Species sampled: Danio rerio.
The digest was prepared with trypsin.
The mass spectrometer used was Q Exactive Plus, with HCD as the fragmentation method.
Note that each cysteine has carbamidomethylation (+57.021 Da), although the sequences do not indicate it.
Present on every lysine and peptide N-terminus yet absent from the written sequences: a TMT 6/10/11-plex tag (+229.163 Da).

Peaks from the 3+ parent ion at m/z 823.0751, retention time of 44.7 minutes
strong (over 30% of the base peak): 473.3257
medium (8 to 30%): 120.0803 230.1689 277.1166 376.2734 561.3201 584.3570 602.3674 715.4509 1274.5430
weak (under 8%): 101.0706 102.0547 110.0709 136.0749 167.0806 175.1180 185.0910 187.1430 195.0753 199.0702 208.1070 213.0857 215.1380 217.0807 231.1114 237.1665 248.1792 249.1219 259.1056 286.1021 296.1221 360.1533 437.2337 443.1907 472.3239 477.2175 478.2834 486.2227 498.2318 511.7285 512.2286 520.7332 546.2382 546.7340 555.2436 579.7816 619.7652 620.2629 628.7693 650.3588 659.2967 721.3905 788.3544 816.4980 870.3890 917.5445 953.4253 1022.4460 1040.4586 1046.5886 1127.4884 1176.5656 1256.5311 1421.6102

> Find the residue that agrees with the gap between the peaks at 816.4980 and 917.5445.
A difference of 101.0465 is observed; it matches threonine (T), residue mass 101.0477.

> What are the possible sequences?
TFT(+79.97)PNTSSEFETTIEPK (0.99)

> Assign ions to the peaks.
102.0547 -> imm. E | 120.0803 -> imm. F | 187.1430 -> internal-TI-28 | 199.0702 -> internal-SE-18 | 215.1380 -> internal-TI | 217.0807 -> internal-SE | 230.1689 -> cleaved tag | 237.1665 -> y(2)^2 | 249.1219 -> internal-EF-28 | 259.1056 -> internal-EF-18 | 277.1166 -> internal-EF | 376.2734 -> y(1) | 473.3257 -> y(2) | 478.2834 -> b(2) | 561.3201 -> b(3)-98 | 584.3570 -> y(3)-18 | 602.3674 -> y(3) | 659.2967 -> b(3) | 715.4509 -> y(4) | 816.4980 -> y(5) | 870.3890 -> b(5) | 917.5445 -> y(6) | 953.4253 -> b(6)-18 | 1040.4586 -> b(7)-18 | 1046.5886 -> y(7) | 1127.4884 -> b(8)-18 | 1176.5656 -> b(9)-98 | 1256.5311 -> b(9)-18 | 1274.5430 -> b(9) | 1421.6102 -> b(10)

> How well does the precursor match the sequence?
Expected m/z 823.0730; deviation +2.5 ppm.

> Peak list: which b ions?
b2, b3, b5, b9 and b10.

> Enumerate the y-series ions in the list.
y1, y2, y3, y4, y5, y6 and y7.

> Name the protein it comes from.
Calmodulin-regulated spectrin-associated protein 1-B (camsap1b, A5WUN7), residues 648 to 664.